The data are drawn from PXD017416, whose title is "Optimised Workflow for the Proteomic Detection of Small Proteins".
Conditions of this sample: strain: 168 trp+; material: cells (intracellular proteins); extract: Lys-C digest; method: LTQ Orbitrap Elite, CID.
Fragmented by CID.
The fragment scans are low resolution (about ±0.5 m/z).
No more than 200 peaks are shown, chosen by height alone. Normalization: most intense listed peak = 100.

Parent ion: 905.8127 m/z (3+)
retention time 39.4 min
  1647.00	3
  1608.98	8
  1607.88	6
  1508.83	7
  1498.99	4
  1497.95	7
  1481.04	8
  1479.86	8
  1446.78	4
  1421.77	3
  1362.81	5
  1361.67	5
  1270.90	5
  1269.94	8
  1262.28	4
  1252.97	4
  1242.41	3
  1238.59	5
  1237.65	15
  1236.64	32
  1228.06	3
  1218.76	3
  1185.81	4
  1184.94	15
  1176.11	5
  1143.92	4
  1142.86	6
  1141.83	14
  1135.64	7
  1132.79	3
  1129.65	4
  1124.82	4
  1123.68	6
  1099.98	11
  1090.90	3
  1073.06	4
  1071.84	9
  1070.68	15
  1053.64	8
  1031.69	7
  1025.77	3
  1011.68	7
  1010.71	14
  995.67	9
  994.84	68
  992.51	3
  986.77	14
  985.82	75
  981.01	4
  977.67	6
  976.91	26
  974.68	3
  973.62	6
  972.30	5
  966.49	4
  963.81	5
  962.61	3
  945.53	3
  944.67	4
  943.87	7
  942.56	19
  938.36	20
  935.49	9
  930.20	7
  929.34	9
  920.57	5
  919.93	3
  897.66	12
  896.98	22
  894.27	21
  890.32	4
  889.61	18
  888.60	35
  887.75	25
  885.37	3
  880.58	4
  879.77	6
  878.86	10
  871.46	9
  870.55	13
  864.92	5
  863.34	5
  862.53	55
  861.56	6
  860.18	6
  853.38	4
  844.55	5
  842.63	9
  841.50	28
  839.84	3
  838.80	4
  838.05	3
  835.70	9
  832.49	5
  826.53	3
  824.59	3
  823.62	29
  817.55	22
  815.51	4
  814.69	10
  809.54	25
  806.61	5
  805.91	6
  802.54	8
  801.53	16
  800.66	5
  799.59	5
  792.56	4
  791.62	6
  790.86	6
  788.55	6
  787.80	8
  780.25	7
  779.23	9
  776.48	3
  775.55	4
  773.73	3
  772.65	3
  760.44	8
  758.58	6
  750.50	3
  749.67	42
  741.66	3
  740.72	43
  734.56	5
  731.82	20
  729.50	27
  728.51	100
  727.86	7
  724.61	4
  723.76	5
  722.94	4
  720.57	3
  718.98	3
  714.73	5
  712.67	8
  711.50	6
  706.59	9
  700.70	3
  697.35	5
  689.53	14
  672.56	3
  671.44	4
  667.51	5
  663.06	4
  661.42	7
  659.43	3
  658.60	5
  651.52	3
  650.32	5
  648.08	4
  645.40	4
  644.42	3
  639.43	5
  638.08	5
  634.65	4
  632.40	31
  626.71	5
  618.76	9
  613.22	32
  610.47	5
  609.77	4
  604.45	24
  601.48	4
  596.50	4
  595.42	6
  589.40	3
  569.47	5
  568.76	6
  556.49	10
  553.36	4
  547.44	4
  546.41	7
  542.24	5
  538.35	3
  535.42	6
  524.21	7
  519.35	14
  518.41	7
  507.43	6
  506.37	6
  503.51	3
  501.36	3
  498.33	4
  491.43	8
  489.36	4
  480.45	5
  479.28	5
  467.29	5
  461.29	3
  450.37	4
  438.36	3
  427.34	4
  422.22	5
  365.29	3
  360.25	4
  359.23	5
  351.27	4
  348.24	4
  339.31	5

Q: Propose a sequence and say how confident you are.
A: AINRM[Oxidation]GFEEATPIQAQTIPLGLSNK [very likely, 90%]

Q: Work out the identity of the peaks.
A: [(728.51, "y7"), (985.82, "b18-H2O++"), (994.84, "b18++"), (740.72, "y14++"), (1236.64, "b11"), (823.62, "b15++ or y8-H2O"), (841.50, "y8"), (729.50, "y7 isotope"), (887.75, "b16++"), (817.55, "y16-H2O++"), (938.36, "b17++"), (942.56, "y9"), (1237.65, "b11 isotope"), (1184.94, "b22++"), (1070.68, "y10"), (1141.83, "y11"), (1099.98, "b20++"), (814.69, "b15-H2O++"), (842.63, "y8 isotope"), (618.76, "b11++"), (935.49, "b8"), (1071.84, "y10 isotope"), (1479.86, "y14"), (1481.04, "y14 isotope"), (518.41, "y5"), (1135.64, "b10"), (1142.86, "y11 isotope"), (1446.78, "b13"), (348.24, "y3"), (461.29, "y4")]

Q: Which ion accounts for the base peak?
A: The ion at m/z 728.51 is y7, corresponding to the last 7 residues (PLGLSNK), charge 1+.

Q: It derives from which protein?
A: DEAD-box ATP-dependent RNA helicase CshA (cshA, P96614), residues 17 to 41.

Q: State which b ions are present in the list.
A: b8, b10, b11, b13, b16, b17, b18, b20 and b22.